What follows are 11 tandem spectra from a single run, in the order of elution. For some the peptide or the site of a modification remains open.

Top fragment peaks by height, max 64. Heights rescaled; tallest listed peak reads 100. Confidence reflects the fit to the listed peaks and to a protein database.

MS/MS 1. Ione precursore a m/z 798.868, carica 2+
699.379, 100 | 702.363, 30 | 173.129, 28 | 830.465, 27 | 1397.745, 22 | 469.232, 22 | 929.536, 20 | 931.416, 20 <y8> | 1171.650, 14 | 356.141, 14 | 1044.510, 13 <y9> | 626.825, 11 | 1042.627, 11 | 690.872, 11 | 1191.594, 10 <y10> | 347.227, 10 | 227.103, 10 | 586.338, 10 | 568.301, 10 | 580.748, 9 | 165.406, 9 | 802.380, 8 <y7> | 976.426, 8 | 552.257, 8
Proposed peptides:
1. EFEFIESQTSSHR: 90%
Bond coverage: 4 of 12
Organism: Mus musculus
Precursor neutral mass: 1595.721 Da

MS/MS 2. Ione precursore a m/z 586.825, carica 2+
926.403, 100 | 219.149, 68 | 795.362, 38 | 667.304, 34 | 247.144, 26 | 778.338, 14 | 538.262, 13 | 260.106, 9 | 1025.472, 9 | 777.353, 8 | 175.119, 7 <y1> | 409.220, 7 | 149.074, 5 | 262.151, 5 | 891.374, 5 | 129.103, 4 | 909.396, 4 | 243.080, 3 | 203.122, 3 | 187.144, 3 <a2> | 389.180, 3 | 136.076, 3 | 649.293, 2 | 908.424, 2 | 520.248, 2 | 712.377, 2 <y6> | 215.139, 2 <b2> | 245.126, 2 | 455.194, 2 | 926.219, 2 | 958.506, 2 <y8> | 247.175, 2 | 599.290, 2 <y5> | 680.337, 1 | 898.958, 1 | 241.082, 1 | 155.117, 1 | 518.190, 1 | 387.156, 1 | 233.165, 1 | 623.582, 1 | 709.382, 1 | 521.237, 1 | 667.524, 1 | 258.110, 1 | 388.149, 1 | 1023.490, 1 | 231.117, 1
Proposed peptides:
1. TLFVLAHTDR: 90%
Bond coverage: 4 of 9
Organism: Mus musculus
Precursor neutral mass: 1171.635 Da
Another precursor seems to contribute: FVMQEEFSR (2+, m/z 586.77): b2 247.144, y2 262.151, y3 409.220, y4 538.262, y5 667.304, y6 795.362, y7 926.403, y8 1025.472

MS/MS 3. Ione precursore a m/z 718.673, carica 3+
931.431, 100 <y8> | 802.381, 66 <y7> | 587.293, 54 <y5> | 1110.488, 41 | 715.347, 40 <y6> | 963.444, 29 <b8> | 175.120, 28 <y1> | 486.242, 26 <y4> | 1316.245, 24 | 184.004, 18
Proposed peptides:
1. IDNSKEFEFIESQTSSHR: 90%
Bond coverage: 7 of 17
Organism: Mus musculus
Precursor neutral mass: 2152.997 Da

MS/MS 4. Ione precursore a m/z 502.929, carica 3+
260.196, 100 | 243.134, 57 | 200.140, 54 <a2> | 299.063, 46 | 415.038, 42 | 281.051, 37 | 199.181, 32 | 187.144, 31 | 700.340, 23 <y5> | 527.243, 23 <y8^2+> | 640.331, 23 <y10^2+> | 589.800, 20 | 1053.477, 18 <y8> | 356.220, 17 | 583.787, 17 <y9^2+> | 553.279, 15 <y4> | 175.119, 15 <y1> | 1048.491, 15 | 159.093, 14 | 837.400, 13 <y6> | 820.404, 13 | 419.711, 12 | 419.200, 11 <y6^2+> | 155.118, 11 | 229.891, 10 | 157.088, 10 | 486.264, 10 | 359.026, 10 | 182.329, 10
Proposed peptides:
1. NILLTDHFQYSR: 99%
Bond coverage: 7 of 11
Organism: Mus musculus
Precursor neutral mass: 1505.765 Da

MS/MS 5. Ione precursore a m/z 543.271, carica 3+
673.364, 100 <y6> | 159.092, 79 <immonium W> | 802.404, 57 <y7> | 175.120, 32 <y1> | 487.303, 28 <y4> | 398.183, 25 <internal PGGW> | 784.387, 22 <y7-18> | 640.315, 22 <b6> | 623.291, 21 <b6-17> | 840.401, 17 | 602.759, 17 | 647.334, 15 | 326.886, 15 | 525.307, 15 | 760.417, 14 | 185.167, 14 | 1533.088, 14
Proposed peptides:
1. KNPGGWWEGELQAR: 90%
Bond coverage: 5 of 13
Organism: Mus musculus
Precursor neutral mass: 1626.791 Da

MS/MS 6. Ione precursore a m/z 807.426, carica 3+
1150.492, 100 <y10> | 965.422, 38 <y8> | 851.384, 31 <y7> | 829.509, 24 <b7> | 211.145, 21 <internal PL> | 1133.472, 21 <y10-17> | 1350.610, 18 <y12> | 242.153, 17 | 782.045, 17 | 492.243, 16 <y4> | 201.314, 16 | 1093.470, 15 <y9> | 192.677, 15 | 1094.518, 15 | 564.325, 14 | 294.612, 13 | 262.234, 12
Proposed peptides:
1. LTKYPLLLQSIGQNTEESTER: 90%
Bond coverage: 7 of 20
Organism: Mus musculus
Precursor neutral mass: 2419.256 Da

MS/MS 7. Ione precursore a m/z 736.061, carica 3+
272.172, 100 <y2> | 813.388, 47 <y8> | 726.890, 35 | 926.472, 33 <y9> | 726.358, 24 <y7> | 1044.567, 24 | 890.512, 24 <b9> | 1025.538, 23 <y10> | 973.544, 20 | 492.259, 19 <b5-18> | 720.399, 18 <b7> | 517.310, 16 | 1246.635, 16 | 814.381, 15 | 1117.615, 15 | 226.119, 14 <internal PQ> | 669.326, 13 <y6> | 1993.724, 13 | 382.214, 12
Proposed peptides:
1. AHTSIPLLGYQVISGPQGDPR: 90%
Bond coverage: 8 of 20
Organism: Mus musculus
Precursor neutral mass: 2205.161 Da

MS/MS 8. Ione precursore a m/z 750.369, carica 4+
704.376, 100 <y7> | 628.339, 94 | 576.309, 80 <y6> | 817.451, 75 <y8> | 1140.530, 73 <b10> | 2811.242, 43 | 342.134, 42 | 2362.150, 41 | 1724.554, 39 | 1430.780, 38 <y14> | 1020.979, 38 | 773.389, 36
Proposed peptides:
1. GLTM[+15.9949]LDHEQVSPEDPGAQFLIQTGSVGR: 60%
Precursor neutral mass: 2997.447 Da

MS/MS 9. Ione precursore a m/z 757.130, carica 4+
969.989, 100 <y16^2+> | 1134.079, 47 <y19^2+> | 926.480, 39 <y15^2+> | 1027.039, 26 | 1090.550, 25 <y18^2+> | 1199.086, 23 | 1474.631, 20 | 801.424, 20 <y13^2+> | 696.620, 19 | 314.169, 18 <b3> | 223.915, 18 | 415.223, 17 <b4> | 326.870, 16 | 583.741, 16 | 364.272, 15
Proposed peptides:
1. AEITSQESQISSYEEELLKAREELSR: 90%
Bond coverage: 7 of 25
Organism: Mus musculus
Precursor neutral mass: 3024.491 Da

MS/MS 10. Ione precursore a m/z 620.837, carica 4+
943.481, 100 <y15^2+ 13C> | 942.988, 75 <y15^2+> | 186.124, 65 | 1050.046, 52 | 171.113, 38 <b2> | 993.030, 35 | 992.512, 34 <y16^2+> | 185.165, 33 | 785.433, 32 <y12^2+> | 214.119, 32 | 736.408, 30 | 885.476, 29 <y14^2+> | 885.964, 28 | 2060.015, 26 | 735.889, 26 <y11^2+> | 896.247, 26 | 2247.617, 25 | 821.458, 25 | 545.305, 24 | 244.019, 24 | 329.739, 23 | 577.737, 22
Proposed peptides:
1. LGIVNVDEAVLHFKEWQLNQK: 90%
Bond coverage: 6 of 20
Organism: Mus musculus
Precursor neutral mass: 2479.319 Da

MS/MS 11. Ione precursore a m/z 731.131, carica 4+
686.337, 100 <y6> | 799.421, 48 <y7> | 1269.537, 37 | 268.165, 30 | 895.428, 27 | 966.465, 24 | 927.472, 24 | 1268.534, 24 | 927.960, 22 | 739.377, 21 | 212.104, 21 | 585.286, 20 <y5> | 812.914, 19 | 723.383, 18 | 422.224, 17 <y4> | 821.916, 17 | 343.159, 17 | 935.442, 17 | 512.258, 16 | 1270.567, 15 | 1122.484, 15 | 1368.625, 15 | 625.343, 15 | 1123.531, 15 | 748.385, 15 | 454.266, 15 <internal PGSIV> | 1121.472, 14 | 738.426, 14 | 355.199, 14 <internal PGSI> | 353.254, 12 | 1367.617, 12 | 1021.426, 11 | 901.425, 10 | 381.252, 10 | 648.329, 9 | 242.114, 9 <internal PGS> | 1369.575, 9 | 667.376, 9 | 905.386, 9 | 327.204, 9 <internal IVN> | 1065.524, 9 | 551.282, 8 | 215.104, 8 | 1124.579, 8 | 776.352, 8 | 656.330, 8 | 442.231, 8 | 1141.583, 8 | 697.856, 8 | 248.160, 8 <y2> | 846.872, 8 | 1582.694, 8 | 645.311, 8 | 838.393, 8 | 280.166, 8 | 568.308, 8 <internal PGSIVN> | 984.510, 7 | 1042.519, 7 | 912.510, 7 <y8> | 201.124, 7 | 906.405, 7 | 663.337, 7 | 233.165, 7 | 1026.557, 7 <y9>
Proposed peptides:
1. GVPGSIVNVSSM[+15.9949]VAHVTFPNLITYSSTK: 90%
Bond coverage: 7 of 27
Organism: Mus musculus
Precursor neutral mass: 2920.495 Da

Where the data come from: The sample derives from Mus musculus. Proteins were proteolysed with trypsin. Peptides were fragmented with HCD and the spectra were recorded on Orbitrap Exploris 480.